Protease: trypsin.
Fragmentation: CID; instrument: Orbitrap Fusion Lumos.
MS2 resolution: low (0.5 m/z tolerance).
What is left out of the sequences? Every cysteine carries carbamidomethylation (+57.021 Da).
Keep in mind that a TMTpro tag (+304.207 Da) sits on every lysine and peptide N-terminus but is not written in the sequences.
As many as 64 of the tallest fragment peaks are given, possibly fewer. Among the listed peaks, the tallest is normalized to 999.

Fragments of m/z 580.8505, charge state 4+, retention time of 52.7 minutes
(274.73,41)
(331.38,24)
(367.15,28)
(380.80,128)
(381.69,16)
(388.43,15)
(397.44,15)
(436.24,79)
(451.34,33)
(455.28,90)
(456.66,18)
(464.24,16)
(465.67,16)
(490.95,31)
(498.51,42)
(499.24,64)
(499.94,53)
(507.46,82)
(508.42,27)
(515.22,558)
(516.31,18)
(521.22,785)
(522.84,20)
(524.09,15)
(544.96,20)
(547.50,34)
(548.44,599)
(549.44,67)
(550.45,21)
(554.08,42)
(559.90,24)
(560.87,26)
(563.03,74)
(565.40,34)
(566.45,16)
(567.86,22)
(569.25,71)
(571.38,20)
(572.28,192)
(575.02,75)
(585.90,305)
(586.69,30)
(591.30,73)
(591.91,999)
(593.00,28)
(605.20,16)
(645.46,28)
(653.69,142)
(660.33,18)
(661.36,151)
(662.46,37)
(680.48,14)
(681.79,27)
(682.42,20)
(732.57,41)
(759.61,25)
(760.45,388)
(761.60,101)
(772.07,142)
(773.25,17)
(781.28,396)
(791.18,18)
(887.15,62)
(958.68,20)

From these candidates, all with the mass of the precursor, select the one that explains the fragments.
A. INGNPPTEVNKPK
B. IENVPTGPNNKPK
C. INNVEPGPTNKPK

B fits best. Matched b and y fragment ions: 7 for A, 19 for B and 6 for C.

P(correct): 99%
Fragment annotation: 380.80 b(4)^2+, 451.34 y(1), 455.28 y(7)^3+, 521.22 y(9)^3+, 547.50 b(2), 548.44 y(2), 549.44 y(2) isotope, 653.69 y(6)^2+, 661.36 b(3), 662.46 b(3) isotope, 760.45 b(4), 761.60 b(4) isotope, 772.07 y(9)-H2O^2+, 781.28 y(9)^2+, 887.15 b(11)^2+